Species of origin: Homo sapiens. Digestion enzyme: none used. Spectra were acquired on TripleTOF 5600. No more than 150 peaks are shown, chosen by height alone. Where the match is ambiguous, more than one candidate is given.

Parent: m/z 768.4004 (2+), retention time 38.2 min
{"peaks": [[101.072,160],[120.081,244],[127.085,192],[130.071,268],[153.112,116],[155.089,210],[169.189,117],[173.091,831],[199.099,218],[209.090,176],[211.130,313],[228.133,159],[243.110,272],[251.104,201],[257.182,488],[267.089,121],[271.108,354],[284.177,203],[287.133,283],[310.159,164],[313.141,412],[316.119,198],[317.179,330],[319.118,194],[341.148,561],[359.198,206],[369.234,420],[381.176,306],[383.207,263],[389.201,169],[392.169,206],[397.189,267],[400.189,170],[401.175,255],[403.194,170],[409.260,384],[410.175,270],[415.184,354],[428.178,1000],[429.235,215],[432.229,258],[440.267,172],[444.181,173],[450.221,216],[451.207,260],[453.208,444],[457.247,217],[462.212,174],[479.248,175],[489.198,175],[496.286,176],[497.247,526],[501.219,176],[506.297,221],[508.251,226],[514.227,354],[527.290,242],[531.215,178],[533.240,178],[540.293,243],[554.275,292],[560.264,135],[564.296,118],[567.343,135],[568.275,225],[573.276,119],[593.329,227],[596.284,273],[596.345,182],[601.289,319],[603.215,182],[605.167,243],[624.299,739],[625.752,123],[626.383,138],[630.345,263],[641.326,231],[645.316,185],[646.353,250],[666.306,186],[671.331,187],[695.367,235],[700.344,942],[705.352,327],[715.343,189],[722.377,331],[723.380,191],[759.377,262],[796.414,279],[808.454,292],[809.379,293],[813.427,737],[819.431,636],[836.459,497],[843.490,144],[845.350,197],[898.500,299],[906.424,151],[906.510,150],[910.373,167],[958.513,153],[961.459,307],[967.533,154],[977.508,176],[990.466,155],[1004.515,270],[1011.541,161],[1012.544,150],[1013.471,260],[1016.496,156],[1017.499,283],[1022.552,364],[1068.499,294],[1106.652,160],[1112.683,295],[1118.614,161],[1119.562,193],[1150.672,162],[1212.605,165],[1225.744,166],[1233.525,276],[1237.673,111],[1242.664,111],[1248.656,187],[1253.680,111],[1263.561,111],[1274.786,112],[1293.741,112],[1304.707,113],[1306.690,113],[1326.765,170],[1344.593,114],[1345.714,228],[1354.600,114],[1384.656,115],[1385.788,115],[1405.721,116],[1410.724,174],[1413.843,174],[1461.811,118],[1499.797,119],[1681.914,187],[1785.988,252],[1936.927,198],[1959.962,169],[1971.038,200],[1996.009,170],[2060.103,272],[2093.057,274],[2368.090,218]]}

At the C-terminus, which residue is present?
Glycine, symbol G.

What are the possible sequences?
PENSPVVLWLNGGPG
Probability correct: 0.99

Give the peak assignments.
173.09 -> y2; 209.09 -> b2-H2O; 287.13 -> y4; 313.14 -> a3; 341.15 -> b3; 400.19 -> a4; 401.18 -> y5; 410.18 -> b4-H2O; 428.18 -> b4; 497.25 -> y6-NH3; 624.30 -> b6; 700.34 -> y7; 705.35 -> b7-H2O; 759.38 -> p-H2O(2+); 796.41 -> y8-NH3; 808.45 -> a8; 813.43 -> y8; 819.43 -> b8-NH3; 836.46 -> b8; 1004.52 -> b9-H2O; 1011.54 -> y10; 1012.54 -> y10 13C; 1022.55 -> b9; 1118.61 -> b10-NH3; 1306.69 -> b12; 1345.71 -> b13-H2O